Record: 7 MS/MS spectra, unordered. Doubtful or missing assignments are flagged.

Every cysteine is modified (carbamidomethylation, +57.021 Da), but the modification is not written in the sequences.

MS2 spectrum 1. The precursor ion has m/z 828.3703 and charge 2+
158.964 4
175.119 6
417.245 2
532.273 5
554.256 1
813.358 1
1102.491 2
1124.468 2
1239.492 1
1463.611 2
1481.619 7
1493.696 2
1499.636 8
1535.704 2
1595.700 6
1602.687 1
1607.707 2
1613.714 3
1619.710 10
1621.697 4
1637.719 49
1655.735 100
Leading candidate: no reliable match

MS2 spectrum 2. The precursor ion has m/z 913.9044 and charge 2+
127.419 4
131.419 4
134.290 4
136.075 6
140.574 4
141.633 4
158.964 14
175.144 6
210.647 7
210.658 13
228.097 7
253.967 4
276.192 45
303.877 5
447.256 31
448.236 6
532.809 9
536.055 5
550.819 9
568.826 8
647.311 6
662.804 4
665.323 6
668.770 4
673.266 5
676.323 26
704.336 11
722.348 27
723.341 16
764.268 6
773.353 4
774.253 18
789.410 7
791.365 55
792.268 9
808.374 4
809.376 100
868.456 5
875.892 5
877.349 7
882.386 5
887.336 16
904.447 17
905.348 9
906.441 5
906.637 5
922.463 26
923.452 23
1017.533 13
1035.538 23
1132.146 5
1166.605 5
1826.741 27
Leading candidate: unidentified

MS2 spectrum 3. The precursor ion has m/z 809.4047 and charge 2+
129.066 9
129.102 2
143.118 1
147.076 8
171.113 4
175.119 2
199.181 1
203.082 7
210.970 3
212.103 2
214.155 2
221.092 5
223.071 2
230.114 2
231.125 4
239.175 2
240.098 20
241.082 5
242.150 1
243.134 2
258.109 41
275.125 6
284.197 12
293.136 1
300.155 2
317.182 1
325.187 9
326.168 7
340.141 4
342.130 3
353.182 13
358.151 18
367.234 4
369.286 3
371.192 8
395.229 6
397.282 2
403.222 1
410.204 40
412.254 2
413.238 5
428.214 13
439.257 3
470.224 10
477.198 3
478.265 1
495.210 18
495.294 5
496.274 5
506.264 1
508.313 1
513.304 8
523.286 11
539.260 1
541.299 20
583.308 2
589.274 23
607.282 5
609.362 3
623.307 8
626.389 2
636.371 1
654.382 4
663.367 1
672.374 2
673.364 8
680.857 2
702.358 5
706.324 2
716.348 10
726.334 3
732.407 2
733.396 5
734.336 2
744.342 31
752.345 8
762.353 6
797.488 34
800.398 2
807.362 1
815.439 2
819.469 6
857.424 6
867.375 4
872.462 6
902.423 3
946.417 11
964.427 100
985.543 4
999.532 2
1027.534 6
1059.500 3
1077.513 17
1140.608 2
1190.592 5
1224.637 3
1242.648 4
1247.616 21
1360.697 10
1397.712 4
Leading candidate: no confident match

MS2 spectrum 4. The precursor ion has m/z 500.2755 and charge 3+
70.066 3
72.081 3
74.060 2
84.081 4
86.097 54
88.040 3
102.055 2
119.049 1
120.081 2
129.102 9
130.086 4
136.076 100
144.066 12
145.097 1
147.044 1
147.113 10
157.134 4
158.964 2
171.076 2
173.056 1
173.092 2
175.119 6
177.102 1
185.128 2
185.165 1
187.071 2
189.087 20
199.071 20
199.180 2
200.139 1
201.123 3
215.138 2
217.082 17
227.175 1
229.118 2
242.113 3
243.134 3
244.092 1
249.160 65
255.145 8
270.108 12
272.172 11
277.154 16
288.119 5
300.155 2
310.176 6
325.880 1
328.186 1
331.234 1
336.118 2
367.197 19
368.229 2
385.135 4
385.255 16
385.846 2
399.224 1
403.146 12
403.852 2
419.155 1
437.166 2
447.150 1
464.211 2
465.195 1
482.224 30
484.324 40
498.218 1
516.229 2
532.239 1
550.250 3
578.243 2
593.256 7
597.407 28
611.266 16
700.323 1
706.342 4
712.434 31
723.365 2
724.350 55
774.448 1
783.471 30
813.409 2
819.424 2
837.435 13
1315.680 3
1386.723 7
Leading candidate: no confident match

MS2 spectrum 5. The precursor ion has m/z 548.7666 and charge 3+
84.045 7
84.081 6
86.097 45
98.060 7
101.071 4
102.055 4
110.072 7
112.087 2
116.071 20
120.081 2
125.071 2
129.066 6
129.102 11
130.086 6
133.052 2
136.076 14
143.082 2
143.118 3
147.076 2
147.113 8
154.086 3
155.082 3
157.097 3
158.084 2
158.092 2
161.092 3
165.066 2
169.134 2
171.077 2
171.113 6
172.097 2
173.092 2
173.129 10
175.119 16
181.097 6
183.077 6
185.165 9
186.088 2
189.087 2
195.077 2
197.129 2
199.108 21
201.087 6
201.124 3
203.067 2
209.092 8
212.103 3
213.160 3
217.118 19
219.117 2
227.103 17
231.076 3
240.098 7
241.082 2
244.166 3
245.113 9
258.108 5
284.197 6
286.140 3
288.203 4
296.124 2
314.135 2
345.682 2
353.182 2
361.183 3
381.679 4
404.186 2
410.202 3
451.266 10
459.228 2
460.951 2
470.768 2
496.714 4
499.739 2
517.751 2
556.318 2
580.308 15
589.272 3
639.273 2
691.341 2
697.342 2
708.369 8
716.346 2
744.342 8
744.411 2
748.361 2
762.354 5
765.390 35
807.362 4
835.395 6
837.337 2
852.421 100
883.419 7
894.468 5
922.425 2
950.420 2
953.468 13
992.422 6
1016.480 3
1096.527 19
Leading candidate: no reliable match

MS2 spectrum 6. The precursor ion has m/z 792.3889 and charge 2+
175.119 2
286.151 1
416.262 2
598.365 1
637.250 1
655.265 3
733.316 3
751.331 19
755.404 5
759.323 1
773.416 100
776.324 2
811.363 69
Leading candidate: no peptide assigned

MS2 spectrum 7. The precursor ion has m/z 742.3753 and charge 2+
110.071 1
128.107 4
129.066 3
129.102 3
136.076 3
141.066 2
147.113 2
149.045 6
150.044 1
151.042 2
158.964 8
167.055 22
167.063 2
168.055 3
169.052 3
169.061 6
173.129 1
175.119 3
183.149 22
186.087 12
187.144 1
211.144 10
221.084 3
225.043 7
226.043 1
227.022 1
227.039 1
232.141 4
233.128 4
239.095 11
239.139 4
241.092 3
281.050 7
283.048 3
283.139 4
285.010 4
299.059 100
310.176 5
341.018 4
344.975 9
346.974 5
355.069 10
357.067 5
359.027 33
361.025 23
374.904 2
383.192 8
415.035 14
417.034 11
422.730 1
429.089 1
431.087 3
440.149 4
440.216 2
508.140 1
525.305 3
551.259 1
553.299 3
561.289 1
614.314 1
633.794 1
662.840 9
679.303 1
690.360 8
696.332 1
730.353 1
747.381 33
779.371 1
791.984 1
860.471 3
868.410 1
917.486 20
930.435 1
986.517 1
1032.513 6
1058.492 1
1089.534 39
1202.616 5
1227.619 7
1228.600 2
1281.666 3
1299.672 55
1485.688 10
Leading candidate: no peptide assigned

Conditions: The material is from Nitrososphaera viennensis EN76. The proteins underwent trypsin digestion. Instrument used: Q Exactive HF. The software merged each recognised isotope cluster into one peak at charge 1.